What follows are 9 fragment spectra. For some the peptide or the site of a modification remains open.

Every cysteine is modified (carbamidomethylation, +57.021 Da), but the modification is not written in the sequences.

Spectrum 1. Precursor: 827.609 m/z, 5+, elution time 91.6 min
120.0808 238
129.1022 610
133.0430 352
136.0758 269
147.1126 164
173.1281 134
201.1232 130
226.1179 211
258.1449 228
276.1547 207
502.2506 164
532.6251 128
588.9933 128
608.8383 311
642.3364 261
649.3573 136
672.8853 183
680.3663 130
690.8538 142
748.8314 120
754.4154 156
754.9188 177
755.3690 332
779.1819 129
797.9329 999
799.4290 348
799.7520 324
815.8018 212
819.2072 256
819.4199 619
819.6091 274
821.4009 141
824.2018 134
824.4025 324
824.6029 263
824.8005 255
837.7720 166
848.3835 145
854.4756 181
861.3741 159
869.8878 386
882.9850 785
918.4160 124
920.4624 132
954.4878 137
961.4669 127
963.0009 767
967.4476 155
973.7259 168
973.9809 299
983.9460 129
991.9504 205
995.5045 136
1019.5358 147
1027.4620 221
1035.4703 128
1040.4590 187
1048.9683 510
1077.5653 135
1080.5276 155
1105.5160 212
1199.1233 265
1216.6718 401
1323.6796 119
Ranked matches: none found

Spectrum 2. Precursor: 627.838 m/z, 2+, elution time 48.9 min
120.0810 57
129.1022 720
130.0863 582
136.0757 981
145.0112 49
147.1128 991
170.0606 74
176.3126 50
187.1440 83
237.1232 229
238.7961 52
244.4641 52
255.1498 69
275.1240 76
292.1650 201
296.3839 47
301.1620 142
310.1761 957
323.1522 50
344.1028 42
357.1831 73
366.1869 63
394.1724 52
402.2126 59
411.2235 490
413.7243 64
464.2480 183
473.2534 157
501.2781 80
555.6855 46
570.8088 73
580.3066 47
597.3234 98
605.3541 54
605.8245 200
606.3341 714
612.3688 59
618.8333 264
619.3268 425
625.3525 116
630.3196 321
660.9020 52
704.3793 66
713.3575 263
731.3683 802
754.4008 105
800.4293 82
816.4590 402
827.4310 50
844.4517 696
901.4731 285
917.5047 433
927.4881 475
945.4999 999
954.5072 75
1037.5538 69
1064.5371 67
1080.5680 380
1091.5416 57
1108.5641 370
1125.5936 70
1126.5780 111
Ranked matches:
1. [Carbamyl]-TRTVETITYK [favoured]
Fragment matches:
y1-H2O	129.1022
y1-NH3	130.0863
immonium Y	136.0757
y1	147.1128
y2-H2O	292.1650
b2	301.1620
y2	310.1761
b6-H2O++	357.1831
b6++	366.1869
b3	402.2126
y3	411.2235
b7-H2O++	413.7243
b8-H2O++	464.2480
b8++	473.2534
b4	501.2781
precursor-H2O++	618.8333
precursor-NH3++	619.3268
y5	625.3525
b5	630.3196
b6-H2O	713.3575
b6	731.3683
y6	754.4008
a7	816.4590
b7-NH3	827.4310
b7	844.4517
a8	917.5047
b8-H2O	927.4881
b8	945.4999
y8	954.5072
a9	1080.5680
b9-NH3	1091.5416
b9	1108.5641

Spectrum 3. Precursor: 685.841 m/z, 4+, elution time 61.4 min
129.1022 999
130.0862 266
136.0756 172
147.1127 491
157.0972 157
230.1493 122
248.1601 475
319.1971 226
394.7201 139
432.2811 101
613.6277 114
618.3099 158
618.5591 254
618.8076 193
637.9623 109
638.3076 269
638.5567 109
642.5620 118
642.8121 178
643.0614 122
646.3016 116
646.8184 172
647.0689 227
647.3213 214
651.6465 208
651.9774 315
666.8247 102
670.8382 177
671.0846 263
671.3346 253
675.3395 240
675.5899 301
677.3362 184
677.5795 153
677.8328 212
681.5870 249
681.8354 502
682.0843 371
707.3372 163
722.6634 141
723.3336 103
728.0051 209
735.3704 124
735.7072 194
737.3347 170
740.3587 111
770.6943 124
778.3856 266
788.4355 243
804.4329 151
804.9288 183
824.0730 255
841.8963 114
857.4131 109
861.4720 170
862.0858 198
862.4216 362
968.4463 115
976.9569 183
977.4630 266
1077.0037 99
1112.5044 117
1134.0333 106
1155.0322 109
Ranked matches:
1. [Carbamyl]-INHEGEVNRARYMPQNPCVIATK [favoured]
Fragment matches:
a1	129.1022
y1-NH3	130.0862
immonium Y	136.0756
y1	147.1127
b1	157.0972
y2-H2O	230.1493
y2	248.1601
y3	319.1971
y7++	394.7201
y4	432.2811
b15+++	613.6277
y21++++	618.3099
y21++++ isotope	618.5591
y21++++ 2nd isotope	618.8076
y22++++	646.8184
y22++++ isotope	647.0689
y22++++ 2nd isotope	647.3213
b16+++	651.6465
b16+++ isotope	651.9774
precursor-NH3++++	681.5870
precursor-NH3++++ isotope	681.8354
precursor-NH3++++ 2nd isotope	682.0843
y19+++	735.3704
y19+++ isotope	735.7072
b18+++	737.3347
y20+++	778.3856
y7	788.4355
y21+++	824.0730
y22+++	862.0858
y22+++ isotope	862.4216
b16-NH3++	968.4463
b16++	976.9569
b16++ isotope	977.4630
b19++	1155.0322

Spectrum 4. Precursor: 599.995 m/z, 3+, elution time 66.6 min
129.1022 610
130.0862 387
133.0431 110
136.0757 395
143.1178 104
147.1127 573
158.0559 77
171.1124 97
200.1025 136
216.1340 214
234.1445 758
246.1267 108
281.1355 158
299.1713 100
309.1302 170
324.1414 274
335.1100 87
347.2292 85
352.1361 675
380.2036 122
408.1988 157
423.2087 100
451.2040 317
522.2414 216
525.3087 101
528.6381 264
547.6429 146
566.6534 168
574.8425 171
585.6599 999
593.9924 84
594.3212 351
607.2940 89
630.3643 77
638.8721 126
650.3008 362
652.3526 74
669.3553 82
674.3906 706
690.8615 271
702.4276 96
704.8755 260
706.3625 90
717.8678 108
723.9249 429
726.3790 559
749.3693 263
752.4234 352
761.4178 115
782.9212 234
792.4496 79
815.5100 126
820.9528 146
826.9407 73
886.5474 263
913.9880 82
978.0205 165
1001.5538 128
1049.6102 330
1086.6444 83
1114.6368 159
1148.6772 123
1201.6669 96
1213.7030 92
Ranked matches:
1. [Carbamyl]-GGGHVAQVYAIRQAISK [probable]
Fragment matches:
y1-H2O	129.1022
y1-NH3	130.0862
immonium Y	136.0757
internal VA-CO	143.1178
y1	147.1127
b2	158.0559
internal VA	171.1124
internal AQ	200.1025
y2-H2O	216.1340
y2	234.1445
internal VAQ	299.1713
a4	324.1414
y3	347.2292
b4	352.1361
a5	423.2087
b5	451.2040
b6	522.2414
y9++	525.3087
y14+++	528.6381
y15+++	547.6429
y16+++	566.6534
y10++	574.8425
precursor-H2O+++	593.9924
precursor-NH3+++	594.3212
y11-NH3++	630.3643
y11++	638.8721
b7	650.3008
y12++	674.3906
b13++	690.8615
y6	702.4276
b14-NH3++	717.8678
y13++	723.9249
b14++	726.3790
b8	749.3693
b15++	782.9212
y14++	792.4496
y7	815.5100
y8	886.5474
y9	1049.6102
y10	1148.6772

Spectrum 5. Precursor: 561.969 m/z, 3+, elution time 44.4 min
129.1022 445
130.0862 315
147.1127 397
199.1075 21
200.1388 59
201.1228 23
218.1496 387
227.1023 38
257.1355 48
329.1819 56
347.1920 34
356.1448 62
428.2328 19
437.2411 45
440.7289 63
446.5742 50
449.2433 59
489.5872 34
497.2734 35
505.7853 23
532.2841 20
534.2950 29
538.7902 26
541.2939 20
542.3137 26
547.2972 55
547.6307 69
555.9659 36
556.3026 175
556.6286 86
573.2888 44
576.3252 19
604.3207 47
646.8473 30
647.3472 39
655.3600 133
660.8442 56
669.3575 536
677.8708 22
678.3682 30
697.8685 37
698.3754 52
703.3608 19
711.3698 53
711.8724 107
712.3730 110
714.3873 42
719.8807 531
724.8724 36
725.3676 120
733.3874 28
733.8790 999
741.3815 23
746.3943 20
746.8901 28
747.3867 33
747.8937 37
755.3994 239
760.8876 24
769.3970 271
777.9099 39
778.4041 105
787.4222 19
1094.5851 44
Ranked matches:
1. [Carbamyl]-GRFTVHRITPEEAK [favoured]
Fragment matches:
y1-H2O	129.1022
y1-NH3	130.0862
y1	147.1127
internal TP	199.1075
y2-H2O	200.1388
y2-NH3	201.1228
y2	218.1496
internal PE	227.1023
b2	257.1355
y3-H2O	329.1819
y3	347.1920
internal PEE	356.1448
b7-NH3++	440.7289
b7++	449.2433
b8-NH3++	497.2734
b8++	505.7853
y9-NH3++	532.2841
precursor-H2O+++	555.9659
y5	573.2888
a5	576.3252
b5	604.3207
b11-NH3++	660.8442
b11++	669.3575
y12++	714.3873
b12-H2O++	724.8724
b12-NH3++	725.3676
b12++	733.8790
b6	741.3815
b13-NH3++	760.8876
b13++	769.3970
y7	787.4222
b9-NH3	1094.5851

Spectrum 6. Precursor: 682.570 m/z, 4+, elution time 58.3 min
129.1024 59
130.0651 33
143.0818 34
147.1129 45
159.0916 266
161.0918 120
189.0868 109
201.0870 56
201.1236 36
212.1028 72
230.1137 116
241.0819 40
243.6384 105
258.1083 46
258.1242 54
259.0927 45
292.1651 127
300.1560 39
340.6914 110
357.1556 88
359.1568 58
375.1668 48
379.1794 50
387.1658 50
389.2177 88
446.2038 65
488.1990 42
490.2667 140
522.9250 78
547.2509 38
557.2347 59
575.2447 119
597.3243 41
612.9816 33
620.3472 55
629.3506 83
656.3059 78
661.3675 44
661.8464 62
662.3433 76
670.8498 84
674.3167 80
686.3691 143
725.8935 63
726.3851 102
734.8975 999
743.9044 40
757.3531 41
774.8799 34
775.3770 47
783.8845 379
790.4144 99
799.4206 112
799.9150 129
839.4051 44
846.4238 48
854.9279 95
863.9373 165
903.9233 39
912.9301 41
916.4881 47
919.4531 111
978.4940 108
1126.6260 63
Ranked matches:
1. TSWAEVTQEEPNS[Phospho]SNQRKLSVEK [uncertain]
2. TSWAEVTQEEPNSSNQRKLS[Phospho]VEK [outside chance]
3. TSWAEVTQEEPNSS[Phospho]NQRKLSVEK [outside chance]
Fragment matches, taking the likeliest candidate:
y1-H2O	129.1024
y1	147.1129
immonium W	159.0916
a2	161.0918
b2	189.0868
internal AE	201.0870
internal VT	201.1236
internal PN	212.1028
internal TQ	230.1137
internal EE-H2O	241.0819
internal QE	258.1083
internal WA	258.1242
internal EE	259.0927
internal AEV	300.1560
b3-H2O	357.1556
internal TQE	359.1568
b3	375.1668
internal WAE	387.1658
b4	446.2038
internal TQEE	488.1990
y13+++	522.9250
a5	547.2509
b5-H2O	557.2347
b5	575.2447
y11-H3PO4++	629.3506
b6-H2O	656.3059
b6	674.3167
y12-H3PO4++	686.3691
y13-H3PO4++	734.8975
b7-H2O	757.3531
y13-H2O++	774.8799
y13-H2O++ isotope	775.3770
y13++	783.8845
y14-H3PO4++	799.4206
y14-H3PO4++ isotope	799.9150
y14-H2O++	839.4051
y15-H3PO4++	863.9373
y15-H2O++	903.9233
y15++	912.9301
y17-H3PO4++	978.4940

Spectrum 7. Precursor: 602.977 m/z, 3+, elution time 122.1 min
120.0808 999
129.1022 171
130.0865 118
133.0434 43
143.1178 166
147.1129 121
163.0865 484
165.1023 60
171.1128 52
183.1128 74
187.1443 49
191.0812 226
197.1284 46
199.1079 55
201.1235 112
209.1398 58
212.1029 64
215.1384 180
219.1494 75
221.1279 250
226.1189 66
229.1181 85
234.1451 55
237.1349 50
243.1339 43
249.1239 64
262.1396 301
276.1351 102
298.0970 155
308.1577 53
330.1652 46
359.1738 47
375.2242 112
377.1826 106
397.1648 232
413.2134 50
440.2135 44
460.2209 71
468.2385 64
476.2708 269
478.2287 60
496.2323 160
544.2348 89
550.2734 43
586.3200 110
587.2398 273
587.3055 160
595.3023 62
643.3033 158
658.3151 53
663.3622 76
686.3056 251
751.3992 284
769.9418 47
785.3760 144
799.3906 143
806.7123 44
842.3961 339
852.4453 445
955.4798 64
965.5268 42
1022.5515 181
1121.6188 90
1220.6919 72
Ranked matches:
1. [Carbamyl]-FVCHVVGITFQTIDK [probable]
Fragment matches:
immonium F	120.0808
y1-H2O	129.1022
y1-NH3	130.0865
immonium C(cam)	133.0434
internal GI-CO	143.1178
y1	147.1129
a1	163.0865
internal GI	171.1128
internal IT-CO	187.1443
b1	191.0812
internal IT-H2O	197.1284
internal ID-CO	201.1235
internal HV-CO	209.1398
internal IT	215.1384
internal TF-CO	221.1279
internal ID	229.1181
internal HV	237.1349
internal TF	249.1239
y2	262.1396
internal FQ	276.1351
internal CH	298.0970
internal TID	330.1652
internal TFQ-H2O	359.1738
y3	375.2242
internal TFQ	377.1826
internal VCH	397.1648
y4	476.2708
internal TFQT	478.2287
internal VCHV	496.2323
y5-H2O	586.3200
b4	587.2398
y5-NH3	587.3055
a5	658.3151
b5	686.3056
y6	751.3992
b6	785.3760
b7	842.3961
y7	852.4453
b8	955.4798
y8	965.5268
y9	1022.5515
y10	1121.6188
y11	1220.6919

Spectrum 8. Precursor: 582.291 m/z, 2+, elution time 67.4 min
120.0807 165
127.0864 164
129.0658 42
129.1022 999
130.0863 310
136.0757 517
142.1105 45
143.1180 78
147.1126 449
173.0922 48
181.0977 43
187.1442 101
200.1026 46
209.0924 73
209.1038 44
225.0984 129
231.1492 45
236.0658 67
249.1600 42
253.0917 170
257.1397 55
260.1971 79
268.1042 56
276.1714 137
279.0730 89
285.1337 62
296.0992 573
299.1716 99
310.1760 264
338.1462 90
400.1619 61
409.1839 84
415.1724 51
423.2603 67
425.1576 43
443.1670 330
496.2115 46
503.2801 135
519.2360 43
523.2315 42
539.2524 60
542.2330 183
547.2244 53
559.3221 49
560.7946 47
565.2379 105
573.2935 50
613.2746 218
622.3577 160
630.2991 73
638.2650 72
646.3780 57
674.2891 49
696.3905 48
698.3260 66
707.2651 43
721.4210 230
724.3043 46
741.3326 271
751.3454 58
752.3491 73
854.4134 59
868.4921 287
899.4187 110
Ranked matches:
1. [Carbamyl]-DHFVAQLYK [probable]
Fragment matches:
immonium F	120.0807
y1-H2O	129.1022
y1-NH3	130.0863
immonium Y	136.0757
y1	147.1126
internal AQ	200.1026
internal HF-CO	257.1397
a2	268.1042
internal HF	285.1337
b2	296.0992
internal VAQ	299.1716
y2	310.1760
a3	415.1724
y3	423.2603
b3-H2O	425.1576
b3	443.1670
y8++	503.2801
b4	542.2330
precursor-H2O++	573.2935
b5	613.2746
y5	622.3577
y6	721.4210
b6-NH3	724.3043
b6	741.3326
b7	854.4134
y7	868.4921

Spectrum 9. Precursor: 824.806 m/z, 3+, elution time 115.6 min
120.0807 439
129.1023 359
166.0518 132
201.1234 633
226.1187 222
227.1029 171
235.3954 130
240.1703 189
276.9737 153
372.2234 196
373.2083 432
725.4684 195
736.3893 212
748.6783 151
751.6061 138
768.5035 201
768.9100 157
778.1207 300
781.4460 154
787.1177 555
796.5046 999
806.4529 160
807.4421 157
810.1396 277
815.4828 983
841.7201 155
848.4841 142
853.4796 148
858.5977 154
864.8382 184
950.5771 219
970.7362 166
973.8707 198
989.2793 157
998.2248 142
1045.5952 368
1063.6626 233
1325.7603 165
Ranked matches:
1. GIRVVTVAPGIFDTPLVSYLPEK via the M+1 peak [probable]
Fragment matches:
immonium F	120.0807
y1-H2O	129.1023
internal APG	226.1187
y3	373.2083
b7	725.4684
y6	736.3893
b8	796.5046
b10	950.5771
y9	1045.5952
b11	1063.6626
b13	1325.7603

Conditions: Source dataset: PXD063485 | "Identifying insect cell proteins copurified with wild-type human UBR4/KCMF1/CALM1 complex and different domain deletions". The sample was prepared from Trichoplusia ni. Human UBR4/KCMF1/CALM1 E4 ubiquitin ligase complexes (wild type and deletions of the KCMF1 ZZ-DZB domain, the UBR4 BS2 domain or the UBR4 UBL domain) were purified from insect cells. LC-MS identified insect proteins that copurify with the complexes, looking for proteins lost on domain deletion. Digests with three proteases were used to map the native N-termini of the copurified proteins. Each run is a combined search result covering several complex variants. The peptides result from digestion with trypsin. How were the spectra acquired? On Orbitrap Exploris 480, using HCD.